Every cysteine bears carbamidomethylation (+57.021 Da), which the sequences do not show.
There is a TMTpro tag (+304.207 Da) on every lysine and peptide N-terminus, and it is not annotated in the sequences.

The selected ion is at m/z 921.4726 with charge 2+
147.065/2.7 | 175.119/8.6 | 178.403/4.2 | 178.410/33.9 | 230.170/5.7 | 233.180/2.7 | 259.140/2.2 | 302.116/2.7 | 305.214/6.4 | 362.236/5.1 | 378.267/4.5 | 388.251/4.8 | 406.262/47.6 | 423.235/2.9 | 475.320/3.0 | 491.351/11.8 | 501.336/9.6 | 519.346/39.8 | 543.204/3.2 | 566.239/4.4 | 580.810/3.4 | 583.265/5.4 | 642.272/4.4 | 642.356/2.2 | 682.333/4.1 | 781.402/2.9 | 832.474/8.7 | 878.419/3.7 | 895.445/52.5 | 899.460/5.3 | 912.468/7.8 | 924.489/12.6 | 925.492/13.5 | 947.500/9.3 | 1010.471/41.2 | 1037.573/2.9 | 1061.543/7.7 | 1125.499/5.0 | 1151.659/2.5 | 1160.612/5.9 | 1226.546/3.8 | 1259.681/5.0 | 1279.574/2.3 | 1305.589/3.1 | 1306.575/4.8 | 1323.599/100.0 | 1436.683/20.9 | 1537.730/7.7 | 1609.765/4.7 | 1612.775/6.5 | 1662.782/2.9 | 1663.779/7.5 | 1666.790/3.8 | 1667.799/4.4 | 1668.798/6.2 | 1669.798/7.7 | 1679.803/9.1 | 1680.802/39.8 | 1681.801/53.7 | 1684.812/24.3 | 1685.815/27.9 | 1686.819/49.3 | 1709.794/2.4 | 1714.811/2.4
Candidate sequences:
1. TIPTDDNVVCFTR (99%)
Mods: only the fixed ones
Elemental formula: C73[13C]7H129N19[15N]2O26S
Theoretical neutral mass: 1840.9314 Da
Matched intensity: 54%
Organism: Homo sapiens
Order taken from the database: F11-T12
Peaks accounted for: y1 (175.12), y2-NH3 (259.14), cleaved tag (305.21), a1 (378.27), b1 (406.26), y3 (423.24), a2 (491.35), b2-H2O (501.34), b2 (519.35), internal PTDDN (543.20), y4-NH3 (566.24), y4 (583.27), internal PTDDNV (642.27), y5 (682.33), y6 (781.40), b5 (832.47), y7-NH3 (878.42), y7 (895.45), precursor-H2O 2+ (912.47), b6 (947.50), y8 (1010.47), b7 (1061.54), y9 (1125.50), b8 (1160.61), y10 (1226.55), b9 (1259.68), y11-H2O (1305.59), y11-NH3 (1306.58), y11 (1323.60), y12 (1436.68)

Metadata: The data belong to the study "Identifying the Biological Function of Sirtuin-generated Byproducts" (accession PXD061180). The biological source of the sample is Homo sapiens. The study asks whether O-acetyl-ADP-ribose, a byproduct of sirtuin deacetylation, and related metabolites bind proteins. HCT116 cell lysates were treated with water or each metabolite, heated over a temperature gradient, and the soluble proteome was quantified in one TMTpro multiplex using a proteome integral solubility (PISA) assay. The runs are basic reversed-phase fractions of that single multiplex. Conditions of this sample: strain: HCT116; material: cell lysate; extract: soluble fraction after 48-58 °C heat gradient; multiplexed treatments: water control, O-acetyl-ADP-ribose, ADP-ribose, nicotinamide, NAD, AMP (1 mM each). Proteolytic enzyme: trypsin. Instrument = Orbitrap Fusion Lumos; fragmentation = HCD.